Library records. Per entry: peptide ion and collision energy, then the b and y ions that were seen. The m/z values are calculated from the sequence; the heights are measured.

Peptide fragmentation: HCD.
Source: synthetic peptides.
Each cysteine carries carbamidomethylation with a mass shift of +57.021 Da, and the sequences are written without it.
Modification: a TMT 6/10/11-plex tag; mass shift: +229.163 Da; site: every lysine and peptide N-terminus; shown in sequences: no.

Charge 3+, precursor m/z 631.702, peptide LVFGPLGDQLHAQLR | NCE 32
175.119,120 y1; 288.203,60 y2; 312.682,350 y5++; 343.254,100 b1; 369.224,100 y6++;
416.262,120 y3; 433.254,70 y7++; 442.323,230 b2; 487.299,480 y4; 490.767,90 y8++;
519.278,160 y9++; 589.391,190 b3; 624.358,869 y5; 646.413,999 b4; 652.857,70 y12++;
703.903,130 b11++; 726.391,60 y13++; 737.442,250 y6; 739.422,70 b12++; 743.465,10 b5;
775.926,30 y14++; 803.451,80 b13++; 856.549,210 b6; 859.993,40 b14++; 865.500,120 y7;
913.571,80 b7; 980.527,90 y8; 1028.598,260 b8; 1037.549,290 y9; 1150.633,60 y10;
1156.656,140 b9; 1247.686,20 y11; 1269.740,130 b10; 1304.707,20 y12

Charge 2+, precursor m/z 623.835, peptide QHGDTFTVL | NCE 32
231.170,250 y2; 334.172,300 b4++; 358.229,100 b1; 384.696,999 b5++; 458.230,599 b6++;
495.288,200 b2; 508.754,849 b7++; 552.309,50 b3; 667.336,200 b4; 768.384,200 b5;
915.452,200 b6; 1016.500,100 b7

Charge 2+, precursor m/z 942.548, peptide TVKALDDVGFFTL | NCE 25
233.150,50 y2; 331.218,20 b1; 380.218,40 y3; 430.286,20 b2; 543.850,260 b6++;
601.363,430 b7++; 650.897,250 b8++; 679.408,200 b9++; 683.376,30 y6; 752.942,729 b10++;
787.544,30 b3; 798.403,10 y7; 826.477,999 b11++; 858.581,10 b4; 877.000,689 b12++;
971.665,20 b5; 1086.692,50 b6; 1201.719,50 b7; 1300.788,50 b8; 1357.809,30 b9;
1553.878,10 y12

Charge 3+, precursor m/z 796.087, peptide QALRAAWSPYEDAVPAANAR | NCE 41
175.119,420 y1; 246.156,100 y2; 300.167,80 y6++; 349.729,130 b4++; 358.229,210 b1;
360.199,50 y3; 385.248,40 b5++; 420.766,90 b6++; 429.266,210 b2; 431.236,120 y4;
502.273,150 y5; 507.254,10 y10++; 513.806,110 b7++; 542.350,130 b3; 557.322,250 b8++;
599.326,999 y6; 605.848,80 b9++; 687.380,100 b10++; 698.394,160 y7; 751.901,150 b11++;
769.432,559 y8; 809.415,809 b12++; 840.525,50 b6; 844.933,210 b13++; 884.458,200 y9;
894.468,40 b14++; 1013.501,130 y10; 1026.605,40 b7; 1106.571,20 b19++; 1113.637,60 b8;
1176.564,60 y11; 1273.617,120 y12; 1360.649,40 y13; 1546.729,20 y14; 1617.822,30 b12

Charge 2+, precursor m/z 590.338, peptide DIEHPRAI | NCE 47
132.102,20 y1; 203.139,20 y2; 345.197,809 b1; 359.240,70 y3; 362.695,80 b4++;
456.293,380 y4; 458.281,350 b2; 489.272,40 b6++; 587.324,999 b3; 593.352,220 y5;
722.394,150 y6; 724.383,200 b4; 821.435,30 b5; 835.478,240 y7

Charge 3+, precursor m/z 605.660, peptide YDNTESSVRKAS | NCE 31
345.727,30 y4++; 393.234,60 b1; 395.261,60 y5++; 438.777,40 y6++; 482.293,999 y7++;
508.260,310 b2; 534.345,150 y3; 546.814,30 y8++; 597.338,50 y9++; 622.303,80 b3;
641.317,70 b9++; 654.359,440 y10++; 711.873,90 y11++; 723.351,80 b4; 852.394,270 b5;
939.426,30 b6; 1026.458,30 b7

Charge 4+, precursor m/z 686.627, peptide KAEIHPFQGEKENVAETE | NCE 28
148.060,320 y1; 249.108,709 y2; 346.555,40 b5+++; 378.151,50 y3; 378.906,40 b6+++;
394.258,90 b3++; 427.929,120 b7+++; 449.188,50 y4; 450.800,110 b4++; 470.615,190 b8+++;
489.622,60 b9+++; 519.329,999 b5++; 532.636,70 b10+++; 641.390,150 b7++; 651.722,170 b11+++;
694.737,150 b12+++; 705.419,60 b8++; 732.751,300 b13+++; 765.774,390 b14+++; 789.453,400 b15+++;
798.451,40 b10++; 832.467,569 b16+++; 853.925,50 y13++; 866.149,40 b17+++; 900.592,30 b4;
1037.651,60 b5; 1334.664,30 y10

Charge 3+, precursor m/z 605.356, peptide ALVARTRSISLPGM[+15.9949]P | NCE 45
116.071,999 y1; 263.106,30 y2; 301.207,250 b1; 320.127,40 y3; 370.753,60 b5++;
414.291,290 b2; 417.180,20 y4; 499.327,120 b7++; 513.360,240 b3; 542.843,60 b8++;
584.397,130 b4; 599.385,90 b9++; 642.901,270 b10++; 699.443,160 b11++; 747.970,130 b12++;
776.480,190 b13++; 841.546,40 b6

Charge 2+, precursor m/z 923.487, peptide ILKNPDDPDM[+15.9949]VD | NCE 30
343.254,60 b1; 456.338,20 b2; 570.363,230 b6++; 592.228,60 y5; 627.877,999 b7++;
676.403,20 b8++; 707.255,20 y6; 733.916,280 b9++; 807.434,140 b10++; 813.596,30 b3;
856.968,100 b11++; 919.335,20 y8; 927.639,70 b4; 1139.719,30 b6; 1254.746,110 b7

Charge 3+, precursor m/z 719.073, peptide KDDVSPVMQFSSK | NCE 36
294.218,10 b1++; 351.731,200 b2++; 376.276,210 y1; 409.245,999 b3++; 458.779,150 b4++;
463.308,240 y2; 502.295,460 b5++; 550.340,629 y3; 550.821,280 b6++; 576.818,30 y8++;
587.428,30 b1; 600.355,719 b7++; 665.876,260 b8++; 697.408,579 y4; 702.455,60 b2;
729.905,200 b9++; 803.439,50 b10++; 817.482,250 b3; 825.467,300 y5; 846.955,10 b11++;
916.550,130 b4; 956.507,320 y6; 1003.582,190 b5; 1055.576,60 y7; 1100.635,20 b6;
1152.628,100 y8; 1199.704,100 b7; 1239.661,40 y9; 1330.744,70 b8; 1338.729,30 y10;
1453.756,20 y11; 1458.803,20 b9

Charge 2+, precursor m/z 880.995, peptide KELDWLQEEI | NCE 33
132.102,60 y1; 261.145,20 y2; 390.187,20 y3; 518.246,50 y4; 565.834,460 b5++;
587.428,50 b1; 622.376,639 b6++; 686.405,999 b7++; 716.471,50 b2; 750.927,969 b8++;
815.448,869 b9++; 817.409,20 y6; 829.555,50 b3; 944.582,270 b4; 1130.661,130 b5;
1243.745,180 b6; 1371.804,80 b7; 1500.846,20 b8